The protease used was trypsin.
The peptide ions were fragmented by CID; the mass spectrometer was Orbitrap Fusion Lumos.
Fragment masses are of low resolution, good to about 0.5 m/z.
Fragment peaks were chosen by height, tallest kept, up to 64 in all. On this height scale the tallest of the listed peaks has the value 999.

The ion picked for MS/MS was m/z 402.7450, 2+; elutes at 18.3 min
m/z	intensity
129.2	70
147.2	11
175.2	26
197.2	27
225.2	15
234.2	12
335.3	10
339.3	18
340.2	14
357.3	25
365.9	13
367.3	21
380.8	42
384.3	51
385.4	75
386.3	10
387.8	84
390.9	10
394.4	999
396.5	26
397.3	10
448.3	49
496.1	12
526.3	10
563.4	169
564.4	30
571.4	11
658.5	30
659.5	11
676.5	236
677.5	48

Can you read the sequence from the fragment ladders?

The precursor is at m/z 402.7450, its charge is 2+, and its neutral mass is 803.475 Da.

y series, read from the C-terminus, starting from water plus a proton (19.018):
y1 147.2: +128.2 = K/Q
y2 234.2: +87.0 = S
y3 335.3: +101.1 = T
y4 448.3: +113.0 = L/I
y5 563.4: +115.1 = D
y6 676.5: +113.1 = L/I
Final y -> MH+: 128.0 = K/Q

b series, read from the N-terminus, starting from a proton (1.007):
b? 357.3: +356.3 = residues not identified by this step
b? 571.4: +214.1 = a gap, perhaps D + V, or L/I + T
Step from the last b ion to MH+ less water: 215.1 = a gap, perhaps K/Q + S, or N + T

KIDITSK, calculated mass 803.475 Da, is the peptide that was matched. The masses do not tell L from I or K from Q, so that choice is not read from the ladders.

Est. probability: 99%
Peak labels: y1-H2O at 129.2, y1 at 147.2, y2 at 234.2, y3 at 335.3, b3 at 357.3, y4 at 448.3, y5 at 563.4, y5 iso1 at 564.4, b5 at 571.4, y6 at 676.5, y6 iso1 at 677.5